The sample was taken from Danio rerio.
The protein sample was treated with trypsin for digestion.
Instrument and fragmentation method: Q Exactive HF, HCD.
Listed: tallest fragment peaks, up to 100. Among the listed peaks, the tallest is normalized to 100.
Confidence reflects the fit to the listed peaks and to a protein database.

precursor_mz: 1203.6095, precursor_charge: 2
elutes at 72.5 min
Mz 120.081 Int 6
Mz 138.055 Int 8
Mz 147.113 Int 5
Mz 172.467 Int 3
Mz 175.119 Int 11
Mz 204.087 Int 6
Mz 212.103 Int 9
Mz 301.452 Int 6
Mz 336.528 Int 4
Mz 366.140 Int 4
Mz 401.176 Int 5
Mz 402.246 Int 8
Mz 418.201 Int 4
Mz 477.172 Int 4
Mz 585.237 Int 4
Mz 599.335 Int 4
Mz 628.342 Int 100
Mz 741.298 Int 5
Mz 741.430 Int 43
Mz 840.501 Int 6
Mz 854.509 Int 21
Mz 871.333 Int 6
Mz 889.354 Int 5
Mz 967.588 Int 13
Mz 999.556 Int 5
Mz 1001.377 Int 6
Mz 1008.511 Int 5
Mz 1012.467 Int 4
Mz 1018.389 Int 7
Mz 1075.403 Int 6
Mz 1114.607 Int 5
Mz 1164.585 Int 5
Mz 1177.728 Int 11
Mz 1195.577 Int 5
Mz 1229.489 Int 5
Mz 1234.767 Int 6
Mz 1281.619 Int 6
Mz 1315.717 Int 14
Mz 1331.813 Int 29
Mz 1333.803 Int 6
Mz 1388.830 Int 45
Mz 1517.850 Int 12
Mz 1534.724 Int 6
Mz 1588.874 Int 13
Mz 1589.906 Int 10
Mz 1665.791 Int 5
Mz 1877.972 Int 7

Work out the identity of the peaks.
- 175.12: y1
- 212.10: b3-H2O
- 401.18: b5
- 402.25: y3
- 628.34: y5
- 741.43: y6
- 854.51: y7
- 871.33: b9-H2O
- 889.35: b9
- 967.59: y8
- 1001.38: b10-NH3
- 1018.39: b10
- 1075.40: b11
- 1177.73: y10
- 1229.49: b13
- 1234.77: y11
- 1331.81: y12
- 1388.83: y13
- 1517.85: y14
- 1534.72: b16-H2O
- 1665.79: b17
- 1877.97: y17

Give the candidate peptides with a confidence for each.
* AGTGNQC(+57.02)EAEGPGPLLLLPENIR [almost certain, 99%]

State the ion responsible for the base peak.
m/z 628.342 = y5; the last 5 residues (PENIR), charge 1+.

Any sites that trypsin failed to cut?
Count: 0.